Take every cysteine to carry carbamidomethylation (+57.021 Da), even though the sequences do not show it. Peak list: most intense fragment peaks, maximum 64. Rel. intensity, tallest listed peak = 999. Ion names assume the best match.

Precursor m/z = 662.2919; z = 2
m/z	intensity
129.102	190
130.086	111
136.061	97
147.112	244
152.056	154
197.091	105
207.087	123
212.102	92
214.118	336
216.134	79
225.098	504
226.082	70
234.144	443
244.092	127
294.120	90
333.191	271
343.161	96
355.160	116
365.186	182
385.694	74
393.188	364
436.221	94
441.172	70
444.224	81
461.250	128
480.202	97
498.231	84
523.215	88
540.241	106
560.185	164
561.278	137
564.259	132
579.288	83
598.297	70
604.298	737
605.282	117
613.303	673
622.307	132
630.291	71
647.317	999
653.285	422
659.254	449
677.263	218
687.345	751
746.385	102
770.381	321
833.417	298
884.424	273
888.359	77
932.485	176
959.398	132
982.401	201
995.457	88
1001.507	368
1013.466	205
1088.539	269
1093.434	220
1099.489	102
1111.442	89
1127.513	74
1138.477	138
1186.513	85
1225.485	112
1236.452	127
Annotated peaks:
  129.102 y1-H2O
  130.086 y1-NH3
  147.112 y1
  207.087 b2-H2O
  212.102 internal PN
  216.134 y2-H2O
  225.098 b2
  234.144 y2
  294.120 b3-H3PO4
  365.186 y3
  393.188 b4-H3PO4
  436.221 y4
  480.202 b9²⁺
  560.185 b5-H2O
  579.288 b6-H3PO4
  613.303 prec-H3PO4²⁺
  630.291 y6-NH3
  647.317 y6
  653.285 prec-H2O²⁺
  659.254 b6-H2O
  677.263 b6
  746.385 y7
  833.417 y8
  888.359 b8
  932.485 y9
  959.398 b9
  1001.507 y10-H3PO4
  1088.539 y11-H3PO4
  1099.489 y10
  1186.513 y11
Candidate: HSS[Phospho]VSVPNAMSK - 98%
Chemical formula: C51H87N16O21PS; Error: +0.2 ppm; Bond coverage: 10 of 11; Neutral mass: 1322.569 Da

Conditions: Species in the dataset: Saccharomyces cerevisiae and Homo sapiens. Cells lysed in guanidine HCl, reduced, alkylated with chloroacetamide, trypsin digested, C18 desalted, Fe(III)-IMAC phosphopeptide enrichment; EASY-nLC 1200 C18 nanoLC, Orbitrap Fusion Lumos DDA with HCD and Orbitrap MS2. Instrument for these spectra: Orbitrap Fusion Lumos.